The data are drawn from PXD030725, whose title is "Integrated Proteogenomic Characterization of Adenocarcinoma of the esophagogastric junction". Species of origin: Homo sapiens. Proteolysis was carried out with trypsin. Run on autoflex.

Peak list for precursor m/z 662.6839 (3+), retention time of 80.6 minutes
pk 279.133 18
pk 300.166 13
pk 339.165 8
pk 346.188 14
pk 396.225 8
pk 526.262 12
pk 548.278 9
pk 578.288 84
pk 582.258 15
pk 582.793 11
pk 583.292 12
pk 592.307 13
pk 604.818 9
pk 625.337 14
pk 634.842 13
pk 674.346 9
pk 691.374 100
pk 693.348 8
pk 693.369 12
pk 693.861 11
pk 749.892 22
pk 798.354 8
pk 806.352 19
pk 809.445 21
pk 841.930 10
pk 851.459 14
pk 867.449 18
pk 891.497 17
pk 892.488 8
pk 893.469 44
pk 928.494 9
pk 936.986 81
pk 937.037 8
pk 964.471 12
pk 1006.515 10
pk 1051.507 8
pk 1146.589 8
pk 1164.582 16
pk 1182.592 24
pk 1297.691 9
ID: LSSSIIHEIDSILGNKPY [0.99]
PTMs: none; Molecular formula: C89H144N22O29; Mass error: -8.6 ppm; Matched intensity: 67%; Cleavages seen: 11 of 17; From protein: Voltage-gated potassium channel subunit beta-2 (KCNAB2, Q13303); Termini: one end was not made by the enzyme; Order taken from the database: S3-I5, H7-E8, G14-K16, P17-Y18
Explained peaks:
y(2) 279.133
y(5) 578.288
y(6) 691.374
y(6)(2+) 346.188
y(8) 891.497
y(9) 1006.515
y(12)(2+) 693.348
y(13)(2+) 749.892
y(16)(2+) 893.469
y(17)(2+) 936.986
b(8) 867.449
b(10)(2+) 548.278
b(11) 1182.592
y(6)-NH3 674.346
b(11)-H2O 1164.582
b(11)-H2O(2+) 582.793
int GNK 300.166
b(11)-H2O(2+) 13C 583.292